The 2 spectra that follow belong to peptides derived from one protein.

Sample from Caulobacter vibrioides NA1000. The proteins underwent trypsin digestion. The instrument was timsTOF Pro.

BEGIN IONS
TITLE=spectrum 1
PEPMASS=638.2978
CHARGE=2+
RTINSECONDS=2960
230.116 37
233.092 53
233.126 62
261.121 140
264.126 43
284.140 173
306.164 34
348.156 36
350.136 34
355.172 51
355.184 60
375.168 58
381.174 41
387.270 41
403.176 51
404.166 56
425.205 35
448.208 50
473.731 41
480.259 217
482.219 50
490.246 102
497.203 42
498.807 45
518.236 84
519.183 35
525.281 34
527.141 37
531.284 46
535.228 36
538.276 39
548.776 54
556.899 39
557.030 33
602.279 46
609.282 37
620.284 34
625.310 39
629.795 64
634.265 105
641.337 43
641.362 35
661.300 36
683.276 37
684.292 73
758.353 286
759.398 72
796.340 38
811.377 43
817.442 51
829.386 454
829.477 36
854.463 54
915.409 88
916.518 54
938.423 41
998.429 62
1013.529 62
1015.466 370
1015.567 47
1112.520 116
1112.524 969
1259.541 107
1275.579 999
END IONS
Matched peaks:
480.259: y3
758.353: y5
829.386: y6
1015.466: y7
1112.520: y8
261.121: b2
518.236: b4
796.340: b6
811.377: y6-H2O
998.429: y7-NH3
233.126: a2
490.246: a4
1275.579: p
350.136: int. AYD
497.203: int. AYDF
Best candidate: YPWAYDFWK
Probability: 99%
Competing matches: none in contention

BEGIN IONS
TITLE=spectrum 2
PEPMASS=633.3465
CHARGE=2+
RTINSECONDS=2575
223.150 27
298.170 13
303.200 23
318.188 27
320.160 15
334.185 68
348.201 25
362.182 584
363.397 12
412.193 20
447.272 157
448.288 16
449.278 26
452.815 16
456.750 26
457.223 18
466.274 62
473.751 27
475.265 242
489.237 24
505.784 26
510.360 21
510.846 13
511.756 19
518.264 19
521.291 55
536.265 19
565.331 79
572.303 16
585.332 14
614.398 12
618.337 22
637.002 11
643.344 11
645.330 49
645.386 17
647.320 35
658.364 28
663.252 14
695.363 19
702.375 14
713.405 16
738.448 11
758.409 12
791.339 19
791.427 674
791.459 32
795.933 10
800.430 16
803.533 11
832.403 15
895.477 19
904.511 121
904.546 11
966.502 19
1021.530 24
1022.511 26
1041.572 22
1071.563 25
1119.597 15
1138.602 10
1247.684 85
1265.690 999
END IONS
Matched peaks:
303.200: y3
565.331: y5
791.427: y7
904.511: y8
1041.572: y9
521.291: y9++
362.182: b3
475.265: b4
800.430: b7
334.185: a3
447.272: a4
1265.690: p
320.160: int. VYG
348.201: int. HLP
489.237: int. PEVY
Best candidate: [Gln->pyro-Glu]-QLHLPEVYGVK
Probability: 99%
Competing matches: none in contention

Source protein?
Ribonucleoside-diphosphate reductase subunit beta (CCNA_00261, A0A0H3C4U9).

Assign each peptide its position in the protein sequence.
YPWAYDFWK (24-32), QLHLPEVYGVK (276-286).

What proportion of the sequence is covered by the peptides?
20 of its 347 residues (6%).